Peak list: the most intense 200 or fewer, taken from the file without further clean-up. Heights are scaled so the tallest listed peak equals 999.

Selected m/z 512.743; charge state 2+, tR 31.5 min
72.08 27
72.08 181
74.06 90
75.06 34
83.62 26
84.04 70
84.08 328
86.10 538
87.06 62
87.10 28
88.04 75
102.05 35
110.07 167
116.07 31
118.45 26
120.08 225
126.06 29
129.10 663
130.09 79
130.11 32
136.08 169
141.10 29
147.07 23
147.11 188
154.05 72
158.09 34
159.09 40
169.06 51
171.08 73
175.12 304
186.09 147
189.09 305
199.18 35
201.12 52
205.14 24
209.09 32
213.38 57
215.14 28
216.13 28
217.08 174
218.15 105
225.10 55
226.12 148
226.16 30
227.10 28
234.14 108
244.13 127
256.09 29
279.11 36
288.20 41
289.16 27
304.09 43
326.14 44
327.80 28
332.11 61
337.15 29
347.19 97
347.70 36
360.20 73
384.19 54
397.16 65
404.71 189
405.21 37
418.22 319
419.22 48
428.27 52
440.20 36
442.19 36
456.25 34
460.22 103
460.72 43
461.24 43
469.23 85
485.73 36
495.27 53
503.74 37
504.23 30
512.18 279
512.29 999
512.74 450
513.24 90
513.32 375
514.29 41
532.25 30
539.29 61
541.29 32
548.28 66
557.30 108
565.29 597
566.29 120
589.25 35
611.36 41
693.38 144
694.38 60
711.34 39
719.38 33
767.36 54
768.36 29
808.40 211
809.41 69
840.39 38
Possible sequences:
#1 SEDKFGWR [highly likely]
Matched intensity: 39%
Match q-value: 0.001
Observed mass: 1023.471 Da
Stretches of unproven order: G6-W7
Fragment matches: imm(E-H2O) (84.04), imm(K-NH3) (84.08), imm(D) (88.04), imm(E) (102.05), imm(F) (120.08), y1-NH3 (158.09), imm(W) (159.09), y1 (175.12), a2 (189.09), b2 (217.08), b3 (332.11), y5++ (347.19), y5++ isotope (347.70), y6++ (404.71), y6++ isotope (405.21), y3 (418.22), y3 isotope (419.22), b4-H2O (442.19), y7-H2O++ (460.22), y7-H2O++ isotope (460.72), y7++ (469.23), precursor-H2O++ (503.74), precursor++ (512.74), y4 (565.29), y4 isotope (566.29), y5 (693.38), y5 isotope (694.38), y6 (808.40), y6 isotope (809.41)

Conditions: The sample material stems from Maribacter sp. MAR_2009_72. Cells pelleted, bead-beating lysis, short SDS-PAGE run, in-gel trypsin digestion, C18 desalting; EASY-nLC 1200 with self-packed C18 column, 85 min gradient, Q Exactive HF data-dependent top 15 acquisition, label-free quantification. Experimental condition: strain: MAR_2009_72 (DSM 29384); material: cells; medium: HaHa_100V with 0.3 g/L casamino acids; treatment: galactose; dose: 2 g/L; time: harvest at OD600 0.25. Digestion protease: trypsin. The fragmentation method was HCD, and the measurements were made on Q Exactive HF.